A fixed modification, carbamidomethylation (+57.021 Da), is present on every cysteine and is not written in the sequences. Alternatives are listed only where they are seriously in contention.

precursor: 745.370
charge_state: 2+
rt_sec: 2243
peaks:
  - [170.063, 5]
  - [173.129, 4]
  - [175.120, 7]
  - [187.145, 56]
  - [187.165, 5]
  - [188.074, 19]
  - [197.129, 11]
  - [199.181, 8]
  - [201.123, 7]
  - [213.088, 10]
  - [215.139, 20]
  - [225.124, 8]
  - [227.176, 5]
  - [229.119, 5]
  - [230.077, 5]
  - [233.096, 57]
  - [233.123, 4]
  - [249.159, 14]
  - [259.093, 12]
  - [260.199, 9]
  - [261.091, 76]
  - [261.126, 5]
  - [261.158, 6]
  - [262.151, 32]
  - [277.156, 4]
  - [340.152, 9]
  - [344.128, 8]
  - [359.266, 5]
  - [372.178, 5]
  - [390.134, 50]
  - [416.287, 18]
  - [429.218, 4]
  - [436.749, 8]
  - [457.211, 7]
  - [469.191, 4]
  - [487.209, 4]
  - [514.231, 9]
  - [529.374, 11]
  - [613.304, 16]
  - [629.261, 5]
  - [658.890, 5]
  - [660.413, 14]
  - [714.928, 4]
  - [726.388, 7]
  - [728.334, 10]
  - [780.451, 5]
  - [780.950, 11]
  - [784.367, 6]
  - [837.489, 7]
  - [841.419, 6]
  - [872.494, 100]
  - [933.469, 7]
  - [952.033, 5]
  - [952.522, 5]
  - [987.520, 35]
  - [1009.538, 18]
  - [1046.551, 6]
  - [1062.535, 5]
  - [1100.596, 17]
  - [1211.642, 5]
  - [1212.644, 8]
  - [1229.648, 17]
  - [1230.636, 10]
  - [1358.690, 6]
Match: MEELDPDMLGVLK
Confidence in the match: 99%
Chemical formula: C64H108N14O22S2; Matched intensity: 59%; Bonds covered: 10 of 12; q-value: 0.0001; Measured neutral mass: 1488.725 Da
Marked peaks: 201.123: int LD-CO, 213.088: int DP, 229.119: int LD, 233.096: a2+, 259.093: int EE, 260.199: y2+, 261.091: b2+, 344.128: int PDM, 359.266: y3+, 372.178: int EEL, 390.134: b3+, 416.287: y4+, 436.749: y8++, 457.211: int PDML, 487.209: int EELD, 514.231: int PDMLG, 529.374: y5+, 613.304: int PDMLGV, 660.413: y6+, 872.494: y8+, 987.520: y9+, 1100.596: y10+, 1211.642: y11-H2O+, 1212.644: y11-H2O+ isotope, 1229.648: y11+, 1358.690: y12+

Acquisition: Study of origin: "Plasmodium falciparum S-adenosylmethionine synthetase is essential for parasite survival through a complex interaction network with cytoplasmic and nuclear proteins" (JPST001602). Experimental condition: organism: Plasmodium falciparum; strain: NF54; extract: streptavidin pull-down of biotinylated proteins; method: nanoLC-MS/MS Orbitrap Exploris 480 DDA positive mode. The protease here was trypsin. Fragmentation technique: HCD.